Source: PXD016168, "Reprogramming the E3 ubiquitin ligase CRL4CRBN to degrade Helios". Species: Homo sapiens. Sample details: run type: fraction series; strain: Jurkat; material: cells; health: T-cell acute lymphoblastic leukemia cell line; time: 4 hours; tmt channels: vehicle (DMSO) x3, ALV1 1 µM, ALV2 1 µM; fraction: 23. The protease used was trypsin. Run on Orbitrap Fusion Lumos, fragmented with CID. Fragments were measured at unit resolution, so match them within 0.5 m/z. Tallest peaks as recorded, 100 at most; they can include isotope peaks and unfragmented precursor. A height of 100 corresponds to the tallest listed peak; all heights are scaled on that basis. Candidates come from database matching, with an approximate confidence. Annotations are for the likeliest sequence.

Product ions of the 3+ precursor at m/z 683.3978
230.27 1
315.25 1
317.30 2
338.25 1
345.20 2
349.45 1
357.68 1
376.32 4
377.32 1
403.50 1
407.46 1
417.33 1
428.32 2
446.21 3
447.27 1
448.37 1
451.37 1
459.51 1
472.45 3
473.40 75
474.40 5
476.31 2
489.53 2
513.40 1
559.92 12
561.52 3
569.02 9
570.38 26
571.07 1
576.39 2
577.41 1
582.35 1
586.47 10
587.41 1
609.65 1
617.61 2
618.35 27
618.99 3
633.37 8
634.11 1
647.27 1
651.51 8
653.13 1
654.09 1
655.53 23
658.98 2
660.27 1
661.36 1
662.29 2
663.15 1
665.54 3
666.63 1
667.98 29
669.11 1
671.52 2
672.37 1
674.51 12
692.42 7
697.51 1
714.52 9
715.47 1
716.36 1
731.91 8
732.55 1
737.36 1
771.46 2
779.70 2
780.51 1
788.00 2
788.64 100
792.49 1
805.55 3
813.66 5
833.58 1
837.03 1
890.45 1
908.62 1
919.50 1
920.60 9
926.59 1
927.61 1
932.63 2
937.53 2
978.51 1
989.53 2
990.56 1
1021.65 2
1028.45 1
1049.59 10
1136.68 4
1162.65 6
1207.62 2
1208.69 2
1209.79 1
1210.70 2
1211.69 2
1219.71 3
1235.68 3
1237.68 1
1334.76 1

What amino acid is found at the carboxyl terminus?
K (lysine).

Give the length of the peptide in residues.
Its length is 15 residues.

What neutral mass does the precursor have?
That works out to 2047.172 Da: (m/z − 1.00728) × 3.

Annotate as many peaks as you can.
376.32 (y1) | 473.40 (y2) | 586.47 (y3) | 714.52 (y4) | 813.66 (y5) | 1136.68 (b9) | 569.02 (b9(2+)) | 1235.68 (b10) | 618.35 (b10(2+)) | 667.98 (b11(2+)) | 731.91 (b12(2+)) | 788.64 (b13(2+)) | 559.92 (b9-H2O(2+)) | 779.70 (b13-H2O(2+)) | 474.40 (y2 iso1) | 587.41 (y3 iso1) | 715.47 (y4 iso1)

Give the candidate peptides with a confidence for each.
[TMT6plex]-YIATNGESAVVQLPK[TMT6plex] - almost certain, 99%

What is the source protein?
Eukaryotic translation initiation factor 2A (EIF2A, Q9BY44), residues 258 to 272.

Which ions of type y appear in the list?
y1, y2, y3, y4 and y5.

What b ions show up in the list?
b9, b10, b11, b12 and b13.